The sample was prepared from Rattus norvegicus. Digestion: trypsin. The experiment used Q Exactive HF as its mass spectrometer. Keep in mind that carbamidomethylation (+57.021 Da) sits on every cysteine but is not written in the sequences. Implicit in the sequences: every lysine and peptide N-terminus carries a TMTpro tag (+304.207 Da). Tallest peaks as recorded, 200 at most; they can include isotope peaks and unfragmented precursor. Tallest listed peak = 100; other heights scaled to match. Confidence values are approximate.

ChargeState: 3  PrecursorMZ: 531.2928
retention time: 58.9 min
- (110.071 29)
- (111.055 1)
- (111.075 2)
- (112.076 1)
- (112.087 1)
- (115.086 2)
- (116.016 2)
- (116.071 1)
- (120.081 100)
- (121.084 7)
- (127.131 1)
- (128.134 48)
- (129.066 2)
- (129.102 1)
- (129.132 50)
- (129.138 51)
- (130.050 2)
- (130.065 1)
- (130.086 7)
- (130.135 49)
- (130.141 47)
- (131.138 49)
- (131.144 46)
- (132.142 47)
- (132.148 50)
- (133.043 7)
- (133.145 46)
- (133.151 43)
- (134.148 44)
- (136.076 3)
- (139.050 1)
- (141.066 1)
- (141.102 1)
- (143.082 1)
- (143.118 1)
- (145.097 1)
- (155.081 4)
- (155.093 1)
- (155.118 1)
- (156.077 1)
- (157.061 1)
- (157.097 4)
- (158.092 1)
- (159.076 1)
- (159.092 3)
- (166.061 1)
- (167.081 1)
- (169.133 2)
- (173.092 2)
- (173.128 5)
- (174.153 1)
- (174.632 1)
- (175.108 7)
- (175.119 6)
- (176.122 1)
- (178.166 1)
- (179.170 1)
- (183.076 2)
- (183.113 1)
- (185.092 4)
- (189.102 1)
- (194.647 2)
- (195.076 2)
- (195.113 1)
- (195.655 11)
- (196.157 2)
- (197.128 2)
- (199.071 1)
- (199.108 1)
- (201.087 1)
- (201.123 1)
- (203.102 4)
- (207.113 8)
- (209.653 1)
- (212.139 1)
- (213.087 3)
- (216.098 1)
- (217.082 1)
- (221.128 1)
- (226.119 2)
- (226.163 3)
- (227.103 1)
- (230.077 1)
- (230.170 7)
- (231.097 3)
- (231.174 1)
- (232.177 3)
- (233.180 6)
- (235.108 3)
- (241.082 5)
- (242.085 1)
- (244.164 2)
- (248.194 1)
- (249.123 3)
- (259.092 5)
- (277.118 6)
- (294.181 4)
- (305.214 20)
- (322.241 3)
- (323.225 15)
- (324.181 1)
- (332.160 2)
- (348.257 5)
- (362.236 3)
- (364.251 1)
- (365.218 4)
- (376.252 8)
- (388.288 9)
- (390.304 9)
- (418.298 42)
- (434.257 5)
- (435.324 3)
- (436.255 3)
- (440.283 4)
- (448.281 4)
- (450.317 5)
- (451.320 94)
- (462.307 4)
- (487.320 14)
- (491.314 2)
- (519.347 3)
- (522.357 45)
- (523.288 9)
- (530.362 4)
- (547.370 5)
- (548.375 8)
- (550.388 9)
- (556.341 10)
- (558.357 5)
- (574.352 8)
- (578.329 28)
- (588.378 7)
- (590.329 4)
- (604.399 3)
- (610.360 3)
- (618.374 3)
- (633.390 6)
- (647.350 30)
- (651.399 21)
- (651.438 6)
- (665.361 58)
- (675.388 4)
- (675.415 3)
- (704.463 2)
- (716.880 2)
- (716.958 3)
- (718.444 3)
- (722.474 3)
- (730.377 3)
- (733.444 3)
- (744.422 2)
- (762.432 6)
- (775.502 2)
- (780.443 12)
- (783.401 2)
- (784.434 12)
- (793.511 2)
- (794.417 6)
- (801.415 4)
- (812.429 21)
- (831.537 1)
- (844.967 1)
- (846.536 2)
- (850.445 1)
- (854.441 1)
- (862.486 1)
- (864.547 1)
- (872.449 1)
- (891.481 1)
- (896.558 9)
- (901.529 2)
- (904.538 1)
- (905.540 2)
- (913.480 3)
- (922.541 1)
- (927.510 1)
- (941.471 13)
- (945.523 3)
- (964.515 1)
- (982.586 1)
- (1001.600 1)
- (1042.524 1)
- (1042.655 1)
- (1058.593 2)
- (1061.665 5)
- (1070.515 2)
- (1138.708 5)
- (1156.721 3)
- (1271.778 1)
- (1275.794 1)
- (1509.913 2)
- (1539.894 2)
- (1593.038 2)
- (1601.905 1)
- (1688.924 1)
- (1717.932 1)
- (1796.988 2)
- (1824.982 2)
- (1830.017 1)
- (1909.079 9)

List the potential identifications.
ICSFEEAK, probability 99%

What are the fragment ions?
120.081 (imm F); 451.320 (y1); 665.361 (b3); 129.138 (reporter ion); 129.132 (reporter ion); 132.148 (reporter ion); 130.135 (reporter ion); 131.138 (reporter ion); 128.134 (reporter ion); 130.141 (reporter ion); 132.142 (reporter ion); 133.145 (reporter ion); 131.144 (reporter ion); 522.357 (y2); 134.148 (reporter ion); 133.151 (reporter ion); 418.298 (b1); 647.350 (b3-H2O); 578.329 (b2); 651.399 (y3); 812.429 (b4); 305.214 (tag ion); 941.471 (b5); 784.434 (a4); 780.443 (y4); 390.304 (a1); 207.113 (int SF-CO); 121.084 (imm F M+1); 133.043 (imm C(cam)); 762.432 (y4-H2O); 633.390 (y3-H2O); 794.417 (b4-H2O); 277.118 (int FE); 241.082 (int EE-H2O); 259.092 (int EE); 249.123 (int FE-CO); 235.108 (int SF); 913.480 (a5); 231.097 (int EE-CO); 226.163 (y1²⁺); 173.092 (int EA-CO); 183.076 (int EA-H2O); 1070.515 (b6); 127.131 (reporter ion); 242.085 (int EE-H2O M+1); 927.510 (y5); 1042.524 (a6); 201.087 (int EA)

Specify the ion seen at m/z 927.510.
Ion y5 is the peak at m/z 927.510: the last 5 residues (FEEAK), charge 1+.

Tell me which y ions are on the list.
y1, y2, y3, y4 and y5.